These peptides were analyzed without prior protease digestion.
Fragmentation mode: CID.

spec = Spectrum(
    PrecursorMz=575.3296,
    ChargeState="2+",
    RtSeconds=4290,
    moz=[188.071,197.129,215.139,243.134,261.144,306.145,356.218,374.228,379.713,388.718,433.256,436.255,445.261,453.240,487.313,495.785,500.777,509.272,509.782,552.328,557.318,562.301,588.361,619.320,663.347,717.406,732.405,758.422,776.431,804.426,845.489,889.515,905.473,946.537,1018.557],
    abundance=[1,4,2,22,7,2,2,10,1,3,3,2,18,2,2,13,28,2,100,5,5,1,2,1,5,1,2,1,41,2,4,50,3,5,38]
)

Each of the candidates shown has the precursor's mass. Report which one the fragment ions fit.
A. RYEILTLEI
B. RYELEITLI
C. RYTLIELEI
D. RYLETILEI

D fits best. Ion types: b and y; matched: 10 for A, 7 for B, 8 for C and 14 for D.

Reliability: near certain
Marked peaks:
internal TI-H2O	197.129
internal TI	215.139
y2-H2O	243.134
y2	261.144
y3-H2O	356.218
y3	374.228
b6-H2O^2+	379.713
b6^2+	388.718
b3	433.256
b7-H2O^2+	436.255
b7^2+	445.261
y4	487.313
b8-H2O^2+	500.777
b8^2+	509.782
b4	562.301
y5	588.361
b5	663.347
y6	717.406
b6-H2O	758.422
b6	776.431
b7	889.515
b8	1018.557
Another precursor seems to contribute: RYAVEILTW (2+, m/z 575.82): y2 306.145, b5 619.320, b6 732.405, b7 845.489, b8 946.537